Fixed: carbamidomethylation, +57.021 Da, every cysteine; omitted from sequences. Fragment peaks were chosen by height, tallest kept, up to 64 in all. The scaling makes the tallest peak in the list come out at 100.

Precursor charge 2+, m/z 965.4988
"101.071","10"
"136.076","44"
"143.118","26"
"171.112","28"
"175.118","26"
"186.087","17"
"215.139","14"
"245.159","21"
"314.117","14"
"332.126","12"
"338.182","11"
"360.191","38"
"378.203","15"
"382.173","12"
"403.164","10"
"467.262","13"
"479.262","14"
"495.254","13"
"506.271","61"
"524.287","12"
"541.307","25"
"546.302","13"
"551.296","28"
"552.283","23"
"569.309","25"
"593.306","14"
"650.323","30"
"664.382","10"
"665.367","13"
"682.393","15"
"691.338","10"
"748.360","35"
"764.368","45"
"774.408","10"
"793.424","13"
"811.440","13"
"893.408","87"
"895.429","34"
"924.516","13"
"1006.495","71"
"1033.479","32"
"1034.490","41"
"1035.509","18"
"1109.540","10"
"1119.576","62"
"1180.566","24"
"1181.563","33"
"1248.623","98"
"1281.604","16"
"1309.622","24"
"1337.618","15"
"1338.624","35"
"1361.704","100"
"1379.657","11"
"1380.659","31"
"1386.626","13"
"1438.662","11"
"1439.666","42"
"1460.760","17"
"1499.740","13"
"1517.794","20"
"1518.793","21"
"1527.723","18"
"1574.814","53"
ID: GIGQGGVIELIENGSPAYR, 0.90
Formula: C84H136N24O28
Explained intensity: 60%
Cleavages seen: 15 of 18
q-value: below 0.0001
Neutral mass: 1928.983 Da
Residues whose order the peaks leave open: G1-I2, G3-Q4, P16-A17
Peak assignments:
175.118  y1 +R
338.182  y2 +Y
506.271  y4 +PA
593.306  y5 +S
650.323  y6 +G
764.368  y7 +N
893.408  y8 +E
1006.495  y9 +I
1119.576  y10 +L
1248.623  y11 +E
1361.704  y12 +I
1460.760  y13 +V
1517.794  y14 +G
1574.814  y15 +G
171.112  b2 +GI
569.309  b7
682.393  b8 +I
811.440  b9 +E
924.516  b10 +L
551.296  b7-H2O
552.283  b7-NH3
664.382  b8-H2O
665.367  b8-NH3
793.424  b9-H2O
143.118  a2
541.307  a7
186.087  int. GQ
101.071  imm Q
136.076  imm Y
1518.793  y14 isotope
Likely co-fragmented peptide: LTYLTGGDNVFGPDFGGAK [z=2] - b2 215.139, b3 378.203, y5 479.262, y7 691.338, y8 748.360, y9 895.429, y14 1337.618, y15 1438.662

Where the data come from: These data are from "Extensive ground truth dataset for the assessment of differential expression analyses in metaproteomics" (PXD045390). The digestion used trypsin. Measured on Orbitrap Exploris 480 (HCD).